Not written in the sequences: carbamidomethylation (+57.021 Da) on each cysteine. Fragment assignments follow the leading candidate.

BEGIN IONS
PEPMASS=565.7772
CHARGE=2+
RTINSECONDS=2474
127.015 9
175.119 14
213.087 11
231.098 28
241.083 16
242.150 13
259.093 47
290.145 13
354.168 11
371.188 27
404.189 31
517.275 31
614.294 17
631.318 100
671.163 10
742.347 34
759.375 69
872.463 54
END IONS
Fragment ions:
  631.318 y5+
  759.375 y6+
  872.463 y7+
  259.093 b2+
  742.347 y6-NH3+
  404.189 y3+
  517.275 y4+
  231.098 a2+
  371.188 y6-H2O++
  614.294 y5-NH3+
  241.083 b2-H2O+
  175.119 y1+
  290.145 y2+
  242.150 LQ internal
  354.168 b3-H2O+
Candidate: EELQNLNDR (confidence 99%)
Modified residues: none; Chemical formula: C45H75N15O19; Error: +3.1 ppm; Cleavages seen: 7 of 8; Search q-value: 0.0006; From protein: Lamin-1 (A0A125S9M4); Location: 92-100

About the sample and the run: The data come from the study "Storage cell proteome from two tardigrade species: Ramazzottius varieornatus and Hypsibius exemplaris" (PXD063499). Species in the dataset: Ramazzottius varieornatus and Hypsibius exemplaris. The sample: material: storage cells; treatment: starved 48 h. Enzyme: trypsin. Spectra were recorded on Orbitrap Exploris 480 using HCD fragmentation.